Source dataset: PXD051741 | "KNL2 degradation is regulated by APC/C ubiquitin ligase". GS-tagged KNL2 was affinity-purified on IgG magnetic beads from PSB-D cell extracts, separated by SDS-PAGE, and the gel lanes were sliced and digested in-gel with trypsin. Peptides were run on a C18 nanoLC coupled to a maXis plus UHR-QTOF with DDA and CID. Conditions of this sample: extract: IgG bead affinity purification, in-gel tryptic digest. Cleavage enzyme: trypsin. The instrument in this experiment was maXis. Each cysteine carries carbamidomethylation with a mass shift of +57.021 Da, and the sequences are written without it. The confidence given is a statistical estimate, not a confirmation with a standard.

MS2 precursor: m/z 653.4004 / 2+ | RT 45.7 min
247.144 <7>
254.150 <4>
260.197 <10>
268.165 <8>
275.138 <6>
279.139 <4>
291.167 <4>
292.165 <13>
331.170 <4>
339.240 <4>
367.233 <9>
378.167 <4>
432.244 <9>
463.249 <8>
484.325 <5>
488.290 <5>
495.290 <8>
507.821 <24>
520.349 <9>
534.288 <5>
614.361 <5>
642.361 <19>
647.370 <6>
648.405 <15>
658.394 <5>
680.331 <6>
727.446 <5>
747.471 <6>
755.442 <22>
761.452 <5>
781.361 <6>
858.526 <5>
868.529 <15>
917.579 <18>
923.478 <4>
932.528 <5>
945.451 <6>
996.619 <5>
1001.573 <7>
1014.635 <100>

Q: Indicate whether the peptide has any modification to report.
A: No reportable modification.

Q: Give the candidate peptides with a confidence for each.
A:
- YKPGLVQFLLK, high

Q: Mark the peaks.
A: 260.197 is y(2)+; 520.349 is y(4)+; 648.405 is y(5)+; 747.471 is y(6)+; 917.579 is y(8)+; 1014.635 is y(9)+; 507.821 is y(9)++; 292.165 is b(2)+; 658.394 is b(6)+; 275.138 is b(2)-NH3+; 268.165 is internal PGL; 367.233 is internal PGLV; 488.290 is internal LVQF; 495.290 is internal PGLVQ; 642.361 is internal PGLVQF